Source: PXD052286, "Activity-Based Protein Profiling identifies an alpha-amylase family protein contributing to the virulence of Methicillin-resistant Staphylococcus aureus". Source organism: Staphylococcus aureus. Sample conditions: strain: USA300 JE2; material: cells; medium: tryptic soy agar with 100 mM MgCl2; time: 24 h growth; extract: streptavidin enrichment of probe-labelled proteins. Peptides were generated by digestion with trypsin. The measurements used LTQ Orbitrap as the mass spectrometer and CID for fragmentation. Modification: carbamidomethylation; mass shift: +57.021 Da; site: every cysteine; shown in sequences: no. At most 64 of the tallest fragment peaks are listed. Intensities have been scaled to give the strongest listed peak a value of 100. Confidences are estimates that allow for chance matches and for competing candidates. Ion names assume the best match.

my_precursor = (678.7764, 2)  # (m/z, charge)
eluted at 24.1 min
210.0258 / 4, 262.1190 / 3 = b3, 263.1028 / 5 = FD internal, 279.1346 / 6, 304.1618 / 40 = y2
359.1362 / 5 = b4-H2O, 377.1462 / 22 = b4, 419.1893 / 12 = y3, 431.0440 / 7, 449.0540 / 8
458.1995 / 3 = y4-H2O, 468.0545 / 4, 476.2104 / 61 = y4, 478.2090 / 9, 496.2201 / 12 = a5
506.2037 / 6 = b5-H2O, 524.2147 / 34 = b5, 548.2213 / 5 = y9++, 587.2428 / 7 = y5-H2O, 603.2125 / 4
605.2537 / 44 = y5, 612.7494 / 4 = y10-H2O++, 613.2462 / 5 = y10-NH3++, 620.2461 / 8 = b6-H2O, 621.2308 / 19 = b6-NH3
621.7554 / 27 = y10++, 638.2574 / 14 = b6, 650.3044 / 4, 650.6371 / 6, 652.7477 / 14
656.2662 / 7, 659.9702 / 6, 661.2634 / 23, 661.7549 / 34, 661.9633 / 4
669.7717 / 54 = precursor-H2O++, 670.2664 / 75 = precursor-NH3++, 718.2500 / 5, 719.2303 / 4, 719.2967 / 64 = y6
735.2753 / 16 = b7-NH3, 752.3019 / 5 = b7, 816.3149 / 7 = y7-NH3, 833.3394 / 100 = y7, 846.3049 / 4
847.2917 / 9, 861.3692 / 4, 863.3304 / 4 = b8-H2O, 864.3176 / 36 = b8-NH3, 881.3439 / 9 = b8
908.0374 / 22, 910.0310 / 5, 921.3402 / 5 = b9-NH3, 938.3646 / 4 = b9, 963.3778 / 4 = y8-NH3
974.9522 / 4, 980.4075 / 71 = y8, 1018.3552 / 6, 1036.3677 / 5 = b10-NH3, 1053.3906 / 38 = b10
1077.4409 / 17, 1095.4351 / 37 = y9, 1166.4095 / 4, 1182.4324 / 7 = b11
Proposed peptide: GGFDFNNEGDER (very strong)
Precursor mass error: +0.3 ppm; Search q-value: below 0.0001; Observed mass: 1355.538 Da; Residues whose order the peaks leave open: none